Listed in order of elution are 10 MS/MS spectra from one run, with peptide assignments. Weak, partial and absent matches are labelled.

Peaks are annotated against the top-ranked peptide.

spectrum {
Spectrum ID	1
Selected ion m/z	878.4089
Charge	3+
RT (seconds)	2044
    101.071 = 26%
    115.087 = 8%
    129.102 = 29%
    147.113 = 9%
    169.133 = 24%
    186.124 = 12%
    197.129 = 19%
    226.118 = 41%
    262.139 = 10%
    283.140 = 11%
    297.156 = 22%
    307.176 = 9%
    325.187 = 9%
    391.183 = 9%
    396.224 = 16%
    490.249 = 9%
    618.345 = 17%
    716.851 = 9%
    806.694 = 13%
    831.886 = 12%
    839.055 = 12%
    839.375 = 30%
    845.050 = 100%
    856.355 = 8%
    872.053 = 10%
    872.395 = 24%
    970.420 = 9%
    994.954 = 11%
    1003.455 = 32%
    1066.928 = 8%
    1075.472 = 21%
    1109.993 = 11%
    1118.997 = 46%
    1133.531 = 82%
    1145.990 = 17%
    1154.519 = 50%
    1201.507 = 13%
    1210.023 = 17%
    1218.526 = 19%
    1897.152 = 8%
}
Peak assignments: y1 +K (147.11), y2 +D (262.14), y3 +E (391.18), y4 +V (490.25), y5 +K (618.35), y10 (1133.53), y13++ +NGK (716.85), y15++ +TE (831.89), y18++ +PMD (1003.46), y20++ +GS (1075.47), y21++ +S (1119.00), y22++ +A (1154.52), y24+++ +PQ (845.05), b2 +VP (197.13), b3 +Q (325.19), b4 +A (396.22), b10 (970.42), y1-H2O (129.10), y18-NH3++ (994.95), y21-H2O++ (1109.99), y22-NH3++ (1145.99), y23-NH3++ (1210.02), b3-H2O (307.18), a2 (169.13), precursor-NH3+++ (872.40), internal GK (186.12), internal PQ (226.12), internal PQA (297.16), imm. Q (101.07)
ID: VPQASGSPMDTENGKPESSDKVEDK selected as M+1 - 0.99
PTMs: none
Molecular formula: C107H174N30O45S
Explained intensity: 83%
Order not shown by the fragments: G6-S7, P8-D10, T11-E12, N13-K15, P16-D20

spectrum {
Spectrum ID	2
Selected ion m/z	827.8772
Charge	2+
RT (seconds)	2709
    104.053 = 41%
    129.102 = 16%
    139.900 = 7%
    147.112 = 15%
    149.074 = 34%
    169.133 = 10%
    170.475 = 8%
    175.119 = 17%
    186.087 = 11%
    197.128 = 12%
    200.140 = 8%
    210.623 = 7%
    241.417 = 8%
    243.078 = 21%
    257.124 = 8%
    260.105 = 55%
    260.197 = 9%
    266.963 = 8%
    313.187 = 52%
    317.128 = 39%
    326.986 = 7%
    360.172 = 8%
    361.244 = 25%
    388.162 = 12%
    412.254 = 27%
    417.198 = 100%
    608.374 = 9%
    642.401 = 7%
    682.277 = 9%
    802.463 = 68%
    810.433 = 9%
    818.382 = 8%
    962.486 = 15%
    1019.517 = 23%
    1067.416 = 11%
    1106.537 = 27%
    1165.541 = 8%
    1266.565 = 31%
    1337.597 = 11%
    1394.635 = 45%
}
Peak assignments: y1 +K (147.11), y2 +L (260.20), y3 +T (361.24), y8 (802.46), y9 +C[Carbamidomethyl] (962.49), y10 +G (1019.52), y11 +S (1106.54), y12 +C[Carbamidomethyl] (1266.57), y13 +A (1337.60), y14 +G (1394.64), b2 +MQ (260.11), b3 +G (317.13), b4 +A (388.16), y1-H2O (129.10), b2-NH3 (243.08), internal QG (186.09), internal QGA (257.12), imm. M (104.05)
ID: MQGAC[Carbamidomethyl]SGC[Carbamidomethyl]PSSAVTLK selected as M+1 - 0.99
PTMs: carbamidomethylation on C5 and carbamidomethylation on C8
Molecular formula: C65H112N20O24S3
Explained intensity: 56%
Order not shown by the fragments: M1-Q2, P9-V13

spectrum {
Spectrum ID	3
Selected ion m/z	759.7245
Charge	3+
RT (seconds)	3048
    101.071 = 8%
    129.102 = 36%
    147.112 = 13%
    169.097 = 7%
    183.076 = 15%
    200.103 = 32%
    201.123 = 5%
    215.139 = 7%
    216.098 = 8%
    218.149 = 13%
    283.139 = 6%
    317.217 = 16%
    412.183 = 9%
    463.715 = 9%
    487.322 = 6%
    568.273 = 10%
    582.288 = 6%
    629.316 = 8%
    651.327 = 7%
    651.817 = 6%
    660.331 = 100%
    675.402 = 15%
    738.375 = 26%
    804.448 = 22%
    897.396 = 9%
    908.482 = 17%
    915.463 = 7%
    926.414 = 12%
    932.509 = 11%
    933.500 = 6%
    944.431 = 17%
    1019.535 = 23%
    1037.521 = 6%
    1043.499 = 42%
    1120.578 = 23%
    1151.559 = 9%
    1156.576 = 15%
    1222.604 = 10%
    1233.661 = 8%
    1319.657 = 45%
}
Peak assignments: y1 +K (147.11), y2 +A (218.15), y3 +V (317.22), y5 +AV (487.32), y7 +ST (675.40), y8 +E (804.45), y9 +Q (932.51), y10 +S (1019.54), y11 +T (1120.58), y12 +I (1233.66), b9 (944.43), b10 +V (1043.50), b11 +I (1156.58), b12++ +T (629.32), y1-H2O (129.10), y2-NH3 (201.12), y9-NH3 (915.46), b9-H2O (926.41), b9-H2O++ (463.72), internal IT (215.14), internal SQ (216.10), imm. Q (101.07)
ID: KPGTDQESTVITSQESTAVVAK selected as M+1 - 0.99
PTMs: none
Molecular formula: C95H162N26O38
Explained intensity: 50%
Order not shown by the fragments: K1-T9, S16-T17, A18-V19

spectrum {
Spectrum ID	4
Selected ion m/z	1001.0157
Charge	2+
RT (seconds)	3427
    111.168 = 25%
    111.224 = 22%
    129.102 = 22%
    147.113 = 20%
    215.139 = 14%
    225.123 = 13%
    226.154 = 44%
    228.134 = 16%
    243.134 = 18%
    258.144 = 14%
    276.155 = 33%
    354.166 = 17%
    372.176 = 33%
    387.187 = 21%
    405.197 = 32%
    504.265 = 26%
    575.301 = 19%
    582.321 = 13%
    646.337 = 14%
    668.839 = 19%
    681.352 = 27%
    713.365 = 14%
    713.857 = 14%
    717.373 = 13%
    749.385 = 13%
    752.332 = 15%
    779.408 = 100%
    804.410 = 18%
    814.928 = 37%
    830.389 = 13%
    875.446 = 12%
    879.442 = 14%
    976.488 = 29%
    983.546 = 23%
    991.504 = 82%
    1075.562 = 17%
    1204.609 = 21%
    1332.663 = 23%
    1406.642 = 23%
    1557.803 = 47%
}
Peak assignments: y1 +K (147.11), y2 +E (276.16), y3 +E (405.20), y4 +V (504.27), y5 +A (575.30), y6 +A (646.34), y7 +A (717.37), y8 +S (804.41), y9 +A (875.45), y10 +T (976.49), y11 +V (1075.56), y12 +E (1204.61), y13 +Q (1332.66), y15 +PK (1557.80), y15++ (779.41), y16++ +A (814.93), y17++ +E (879.44), b2 +EL (243.13), b3 +E (372.18), b14++ (713.37), y1-H2O (129.10), y2-H2O (258.14), y3-H2O (387.19), b2-H2O (225.12), b3-H2O (354.17), b13-H2O++ (668.84), a2 (215.14), precursor-H2O++ (991.50), internal PK (226.15), internal PKQEV (582.32)
ID: ELEAPKQEVTASAAAVEEK selected as M+1 - 0.99
PTMs: none
Molecular formula: C85H142N22O33
Explained intensity: 81%
Order not shown by the fragments: E1-L2, P5-K6

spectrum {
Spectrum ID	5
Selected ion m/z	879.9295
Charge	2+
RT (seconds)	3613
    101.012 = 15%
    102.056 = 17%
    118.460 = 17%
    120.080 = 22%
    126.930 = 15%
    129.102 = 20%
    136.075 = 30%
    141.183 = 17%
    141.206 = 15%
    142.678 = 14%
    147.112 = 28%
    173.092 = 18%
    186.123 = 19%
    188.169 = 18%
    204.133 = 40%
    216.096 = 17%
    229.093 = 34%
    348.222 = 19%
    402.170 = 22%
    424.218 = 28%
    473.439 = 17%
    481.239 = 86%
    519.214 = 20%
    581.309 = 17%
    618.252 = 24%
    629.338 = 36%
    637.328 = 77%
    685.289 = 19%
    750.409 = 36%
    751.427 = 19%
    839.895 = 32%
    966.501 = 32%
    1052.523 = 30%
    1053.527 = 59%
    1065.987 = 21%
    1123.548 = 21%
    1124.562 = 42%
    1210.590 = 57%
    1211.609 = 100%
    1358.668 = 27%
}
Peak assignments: y1 +K (147.11), y2 +G (204.13), y4 +GY (424.22), y5 +G (481.24), y7 +GV (637.33), y8 +I (750.41), y11 +SSQ (1052.52), y13 +SA (1210.59), b2 +AT (173.09), y1-H2O (129.10), y2-H2O (186.12), b6-NH3 (618.25), imm. F (120.08), imm. Y (136.08), y11 isotope (1053.53)
ID: ATNNFSASSQIGVGGYGK selected as M+1 - 0.90 / ATNNFSASSQ[Deamidated]IGVGGYGK - 0.05
Either deamidation, or the instrument picked a heavier isotope.
PTMs: none
Molecular formula: C75H116N22O27
Explained intensity: 48%
Order not shown by the fragments: A1-T2, N3-F5, S6-A7, S8-Q10, G12-V13, G15-Y16

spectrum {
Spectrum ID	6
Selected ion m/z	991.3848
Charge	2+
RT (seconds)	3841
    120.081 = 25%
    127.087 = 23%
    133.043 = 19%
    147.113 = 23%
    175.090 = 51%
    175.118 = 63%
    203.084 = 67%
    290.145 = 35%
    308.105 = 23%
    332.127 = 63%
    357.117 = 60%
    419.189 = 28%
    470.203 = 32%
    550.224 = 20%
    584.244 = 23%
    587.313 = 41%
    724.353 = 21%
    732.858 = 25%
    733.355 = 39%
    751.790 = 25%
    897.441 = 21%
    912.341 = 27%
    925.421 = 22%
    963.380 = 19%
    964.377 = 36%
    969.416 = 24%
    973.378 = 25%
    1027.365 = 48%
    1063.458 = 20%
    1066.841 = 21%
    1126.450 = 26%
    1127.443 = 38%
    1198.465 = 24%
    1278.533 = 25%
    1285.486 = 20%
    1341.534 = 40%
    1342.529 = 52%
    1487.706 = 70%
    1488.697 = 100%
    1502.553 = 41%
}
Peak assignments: y1 +R (175.12), y2 +D (290.15), y3 +E (419.19), y4 +M (550.22), y7 +NM[Oxidation]T (912.34), y8 +D (1027.37), y9 +V (1126.45), y12 +GSA (1341.53), b2 +AM (203.08), b3 +E (332.13), y8-CH4SO (963.38), a2 (175.09), imm. F (120.08), imm. C(cam) (133.04), y8-CH4SO isotope (964.38), y12 isotope (1342.53)
ID: AMEFC[Carbamidomethyl]GSAVDNM[Oxidation]TMEDR selected as M+2 - 0.50 / AMEFC[Carbamidomethyl]GSAVDN[Deamidated]M[Oxidation]TMEDR selected as M+1 - 0.45
Either deamidation, or the instrument picked a heavier isotope.

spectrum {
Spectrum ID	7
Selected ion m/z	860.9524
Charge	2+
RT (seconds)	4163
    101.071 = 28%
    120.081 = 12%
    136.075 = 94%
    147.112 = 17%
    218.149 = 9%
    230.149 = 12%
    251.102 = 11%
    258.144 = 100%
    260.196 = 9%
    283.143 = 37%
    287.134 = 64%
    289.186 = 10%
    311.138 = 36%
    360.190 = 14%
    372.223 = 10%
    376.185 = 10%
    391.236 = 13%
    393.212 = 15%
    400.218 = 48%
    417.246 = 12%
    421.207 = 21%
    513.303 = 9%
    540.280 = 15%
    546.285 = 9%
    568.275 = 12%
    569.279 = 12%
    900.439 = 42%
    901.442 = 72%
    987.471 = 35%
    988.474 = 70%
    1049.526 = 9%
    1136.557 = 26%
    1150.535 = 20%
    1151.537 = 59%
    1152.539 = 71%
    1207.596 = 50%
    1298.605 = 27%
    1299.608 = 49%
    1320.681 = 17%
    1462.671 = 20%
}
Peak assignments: y1 +K (147.11), y2 +L (260.20), y3 +M (391.24), y9 (1049.53), y10 +S (1136.56), y11 +A (1207.60), y12 +I (1320.68), b3 +TGQ (287.13), b4 +L (400.22), b5 +I (513.30), a4 (372.22), imm. Q (101.07)
ID: TGQLIASTQDNTVMLK selected as M+1 - 0.99
PTMs: none
Molecular formula: C72H126N20O26S
Explained intensity: 25%
Order not shown by the fragments: T1-Q3, T8-V13

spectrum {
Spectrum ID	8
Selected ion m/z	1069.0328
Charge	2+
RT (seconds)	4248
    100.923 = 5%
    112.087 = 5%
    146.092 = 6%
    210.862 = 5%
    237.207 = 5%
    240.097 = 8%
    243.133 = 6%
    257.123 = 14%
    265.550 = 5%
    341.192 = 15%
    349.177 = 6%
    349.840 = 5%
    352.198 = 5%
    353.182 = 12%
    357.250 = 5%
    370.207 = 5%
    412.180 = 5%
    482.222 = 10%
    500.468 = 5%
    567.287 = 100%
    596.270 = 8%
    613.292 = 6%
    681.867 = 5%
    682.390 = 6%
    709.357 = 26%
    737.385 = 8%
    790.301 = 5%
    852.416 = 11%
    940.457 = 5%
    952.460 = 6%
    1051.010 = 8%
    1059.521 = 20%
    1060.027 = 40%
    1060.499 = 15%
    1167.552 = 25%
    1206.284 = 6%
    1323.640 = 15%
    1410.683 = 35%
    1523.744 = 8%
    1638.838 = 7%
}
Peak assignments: y3 +GHK (341.19), y5 +PE (567.29), y7 +AV (737.39), y8 +D (852.42), y11 +VTD (1167.55), y13 +GV (1323.64), y14 +S (1410.68), y15 +L (1523.74), y18++ +LEN (940.46), b2 +QQ (257.12), b3 +L (370.21), b5 +EN (613.29), b2-NH3 (240.10), b3-H2O (352.20), b3-NH3 (353.18), b4-NH3 (482.22), b5-NH3 (596.27), b6-NH3 (709.36), b9-NH3 (952.46), precursor-H2O++ (1059.52), precursor-NH3++ (1060.03), internal LE (243.13)
ID: QQLENLSGVVTDDAVPEGHK selected as M+1 - 0.99
PTMs: none
Molecular formula: C90H146N26O34
Explained intensity: 78%
Order not shown by the fragments: E4-N5, G8-V9, V10-D12, A14-V15, P16-E17, G18-K20

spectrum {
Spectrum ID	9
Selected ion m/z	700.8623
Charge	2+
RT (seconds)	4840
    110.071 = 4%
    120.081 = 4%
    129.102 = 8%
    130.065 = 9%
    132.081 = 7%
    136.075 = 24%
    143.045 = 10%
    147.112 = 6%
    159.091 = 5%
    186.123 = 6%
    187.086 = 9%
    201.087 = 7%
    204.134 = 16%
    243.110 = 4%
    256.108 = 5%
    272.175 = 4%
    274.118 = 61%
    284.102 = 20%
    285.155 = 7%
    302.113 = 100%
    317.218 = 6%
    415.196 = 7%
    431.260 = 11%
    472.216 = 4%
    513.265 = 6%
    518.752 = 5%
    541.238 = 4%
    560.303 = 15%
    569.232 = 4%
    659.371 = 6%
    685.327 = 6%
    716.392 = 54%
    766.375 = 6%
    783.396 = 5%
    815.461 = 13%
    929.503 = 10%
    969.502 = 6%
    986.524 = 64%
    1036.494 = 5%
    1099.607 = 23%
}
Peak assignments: y1 +K (147.11), y2 +G (204.13), y3 +I (317.22), y4 +N (431.26), y5 +E (560.30), y6 +V (659.37), y7 +G (716.39), y8 +V (815.46), y9 +N (929.50), y10 +G (986.52), y11 +I (1099.61), b2 +N[Deamidated]W (302.11), b3 +I (415.20), b4 +G (472.22), b6 +NV (685.33), y1-H2O (129.10), y2-H2O (186.12), y10-NH3 (969.50), b2-H2O (284.10), b5-NH3 (569.23), a2 (274.12), internal IGN (285.16), imm. W (159.09)
ID: N[Deamidated]WIGNVGVENIGK - 0.98
PTMs: deamidation on N1
Molecular formula: C62H97N17O20
Explained intensity: 79%
Order not shown by the fragments: N1-W2

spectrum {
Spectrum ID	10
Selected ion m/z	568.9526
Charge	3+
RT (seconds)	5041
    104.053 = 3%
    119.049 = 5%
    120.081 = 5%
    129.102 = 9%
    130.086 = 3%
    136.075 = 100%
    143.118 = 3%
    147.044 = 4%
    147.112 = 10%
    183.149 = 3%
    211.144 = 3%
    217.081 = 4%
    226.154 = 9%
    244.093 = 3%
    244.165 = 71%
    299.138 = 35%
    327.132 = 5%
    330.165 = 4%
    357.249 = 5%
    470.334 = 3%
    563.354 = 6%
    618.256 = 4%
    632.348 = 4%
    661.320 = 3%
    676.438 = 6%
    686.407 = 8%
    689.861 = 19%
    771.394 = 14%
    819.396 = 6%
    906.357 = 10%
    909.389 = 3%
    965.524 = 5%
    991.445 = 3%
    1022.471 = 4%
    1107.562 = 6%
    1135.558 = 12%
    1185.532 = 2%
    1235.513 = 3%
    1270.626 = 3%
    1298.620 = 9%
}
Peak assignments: no assignments
ID: no reliable match

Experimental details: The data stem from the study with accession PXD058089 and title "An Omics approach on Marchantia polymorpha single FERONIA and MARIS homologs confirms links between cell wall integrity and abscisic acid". Species of origin: Marchantia polymorpha. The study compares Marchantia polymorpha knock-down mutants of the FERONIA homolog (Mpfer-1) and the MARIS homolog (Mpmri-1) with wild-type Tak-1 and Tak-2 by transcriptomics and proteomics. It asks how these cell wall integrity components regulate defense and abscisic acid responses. The sample: run type: fraction series; material: thallus with rhizoids; pooled conditions: Tak-1, Tak-2, Mpfer-1, Mpmri-1; extract: strong cation exchange fractionation; fraction: SCX fraction 5. Protease used: trypsin. The measurements used Q Exactive Plus as the mass spectrometer and HCD for fragmentation.